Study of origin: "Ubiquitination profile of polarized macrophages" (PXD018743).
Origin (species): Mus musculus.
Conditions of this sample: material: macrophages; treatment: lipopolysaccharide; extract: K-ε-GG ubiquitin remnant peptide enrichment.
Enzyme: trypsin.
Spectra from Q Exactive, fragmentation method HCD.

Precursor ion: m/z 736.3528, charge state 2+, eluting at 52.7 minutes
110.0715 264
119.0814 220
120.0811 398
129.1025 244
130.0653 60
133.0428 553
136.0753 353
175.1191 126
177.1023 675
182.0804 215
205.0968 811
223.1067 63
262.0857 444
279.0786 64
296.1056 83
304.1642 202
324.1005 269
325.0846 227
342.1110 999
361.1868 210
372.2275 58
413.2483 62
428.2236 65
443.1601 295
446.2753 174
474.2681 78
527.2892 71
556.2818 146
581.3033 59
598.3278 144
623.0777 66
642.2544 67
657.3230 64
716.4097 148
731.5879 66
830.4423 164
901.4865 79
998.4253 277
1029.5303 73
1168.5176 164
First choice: GFVGLK(gg)NAGATC(cam)Y 99%
Modifications: a diglycine remnant of ubiquitin on K6 and carbamidomethylation on C12
Molecular formula: C64H98N18O20S
Precursor mass error: -1.0 ppm
Intensity explained: 76%
Bond coverage: 10 of 12
Neutral mass: 1470.691 Da
Specificity: one end was not made by the enzyme
Residues the ladder does not order: G1-F2, G9-A10
Ion assignments: y(2) = 342.1110 | b(2) = 205.0968 | a(2) = 177.1023 | imm(C(cam)) = 133.0428 | internal TC(cam) = 262.0857 | imm(F) = 120.0811 | imm(Y) = 136.0753 | y(3) = 443.1601 | y(8) = 998.4253 | y(2)-H2O = 324.1005 | y(1) = 182.0804 | b(4) = 361.1868 | b(3) = 304.1642 | a(5) = 446.2753 | b(7) = 830.4423 | b(6) = 716.4097 | b(8) = 901.4865 | b(5) = 474.2681 | b(10) = 1029.5303 | internal GLK(gg)N = 527.2892 | y(6) = 642.2544 | internal K(gg)NA = 428.2236 | internal GLK(gg) = 413.2483